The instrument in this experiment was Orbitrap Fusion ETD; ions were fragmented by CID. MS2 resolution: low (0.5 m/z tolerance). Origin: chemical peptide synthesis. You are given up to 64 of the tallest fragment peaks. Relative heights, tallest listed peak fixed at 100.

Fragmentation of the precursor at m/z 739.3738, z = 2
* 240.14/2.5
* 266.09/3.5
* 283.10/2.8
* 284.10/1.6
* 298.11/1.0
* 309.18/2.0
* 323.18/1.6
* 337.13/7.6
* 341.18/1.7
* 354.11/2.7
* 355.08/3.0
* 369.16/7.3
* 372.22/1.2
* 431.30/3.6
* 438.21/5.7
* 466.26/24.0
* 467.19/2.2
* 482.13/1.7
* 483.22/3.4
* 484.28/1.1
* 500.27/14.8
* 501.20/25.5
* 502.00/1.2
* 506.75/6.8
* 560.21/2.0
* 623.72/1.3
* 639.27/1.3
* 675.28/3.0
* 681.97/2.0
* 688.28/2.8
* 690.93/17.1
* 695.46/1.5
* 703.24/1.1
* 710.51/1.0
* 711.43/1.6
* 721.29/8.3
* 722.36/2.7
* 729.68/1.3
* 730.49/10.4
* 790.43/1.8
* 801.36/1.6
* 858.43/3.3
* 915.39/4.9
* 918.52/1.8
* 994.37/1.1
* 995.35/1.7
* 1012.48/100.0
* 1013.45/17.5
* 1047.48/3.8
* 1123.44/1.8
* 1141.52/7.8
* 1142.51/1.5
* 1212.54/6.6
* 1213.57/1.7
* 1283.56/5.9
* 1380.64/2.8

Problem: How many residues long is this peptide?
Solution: It contains 15 residues.

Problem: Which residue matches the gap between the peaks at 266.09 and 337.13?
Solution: Measured gap 71.04 versus residue mass 71.04: a match to alanine (A).

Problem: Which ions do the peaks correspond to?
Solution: {"266.09": "b3", "337.13": "b4", "431.30": "y4", "438.21": "a5", "466.26": "b5", "467.19": "b5 M+1", "506.75": "y10^2", "560.21": "y5", "688.28": "y6", "690.93": "y14^2", "730.49": "precursor-18^2", "858.43": "y8", "915.39": "y9", "1012.48": "y10", "1013.45": "y10 M+1", "1047.48": "b11", "1141.52": "y11", "1142.51": "y11 M+1", "1212.54": "y12", "1213.57": "y12 M+1", "1283.56": "y13", "1380.64": "y14"}

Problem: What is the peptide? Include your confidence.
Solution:
  PPAAEPGGLQEQAGR, 0.99